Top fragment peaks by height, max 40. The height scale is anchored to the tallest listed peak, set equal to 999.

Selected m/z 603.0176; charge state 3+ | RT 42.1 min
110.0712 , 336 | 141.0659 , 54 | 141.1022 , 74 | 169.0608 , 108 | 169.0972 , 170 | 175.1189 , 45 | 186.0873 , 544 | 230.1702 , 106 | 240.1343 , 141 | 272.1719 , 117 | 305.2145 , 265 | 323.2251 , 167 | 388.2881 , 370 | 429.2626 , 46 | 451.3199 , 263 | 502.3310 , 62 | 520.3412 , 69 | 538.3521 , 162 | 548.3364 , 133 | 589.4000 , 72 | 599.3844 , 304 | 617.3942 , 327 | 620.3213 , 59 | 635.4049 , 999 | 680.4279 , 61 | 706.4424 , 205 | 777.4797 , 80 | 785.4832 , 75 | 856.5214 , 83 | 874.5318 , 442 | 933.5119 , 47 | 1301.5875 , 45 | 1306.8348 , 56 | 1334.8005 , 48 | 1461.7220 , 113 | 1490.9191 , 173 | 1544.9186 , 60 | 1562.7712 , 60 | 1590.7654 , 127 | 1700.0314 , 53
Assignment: ANMPSK(tmtpro)PAAPSK(tmtpro)
Reliability: 0.99
Mods: a TMTpro tag on K6 and a TMTpro tag on K12
Elemental formula: C67[13C]14H137N17[15N]4O22S
Mass error: -0.5 ppm
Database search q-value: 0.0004
Protein: Cytoskeleton-associated protein 5 (Ckap5, A0A8I6ALB1)
Position in protein: 1078-1089
Neutral mass: 1806.031 Da
Order not shown by the fragments: A1-N2, P4-S5
Fragment matches:
110.0712 , 336 unknown | 141.0659 , 54 unknown | 141.1022 , 74 int. PA-CO | 169.0608 , 108 b2-NH3 | 169.0972 , 170 int. PA | 175.1189 , 45 unknown | 186.0873 , 544 b2 | 230.1702 , 106 unknown | 240.1343 , 141 int. PAA | 272.1719 , 117 unknown | 305.2145 , 265 whole tag | 323.2251 , 167 unknown | 388.2881 , 370 unknown | 429.2626 , 46 unknown | 451.3199 , 263 y1 | 502.3310 , 62 unknown | 520.3412 , 69 y2-H2O | 538.3521 , 162 y2 | 548.3364 , 133 unknown | 589.4000 , 72 unknown | 599.3844 , 304 unknown | 617.3942 , 327 y3-H2O | 620.3213 , 59 unknown | 635.4049 , 999 y3 | 680.4279 , 61 unknown | 706.4424 , 205 y4 | 777.4797 , 80 y5 | 785.4832 , 75 int. PSK(tmtpro)PA | 856.5214 , 83 y6-H2O | 874.5318 , 442 y6 | 933.5119 , 47 b6 | 1301.5875 , 45 unknown | 1306.8348 , 56 y7 | 1334.8005 , 48 unknown | 1461.7220 , 113 unknown | 1490.9191 , 173 y9 | 1544.9186 , 60 unknown | 1562.7712 , 60 unknown | 1590.7654 , 127 unknown | 1700.0314 , 53 unknown

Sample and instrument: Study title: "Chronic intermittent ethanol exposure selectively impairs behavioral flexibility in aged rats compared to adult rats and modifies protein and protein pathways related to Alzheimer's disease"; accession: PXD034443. Taxonomy: Rattus norvegicus. Sample details: material: hippocampus; time: young adult (8 weeks old at start); tmt mix: ethanol gavage and water gavage rats; fraction: 6. For digestion, trypsin was used. The mass spectrometer was Q Exactive HF.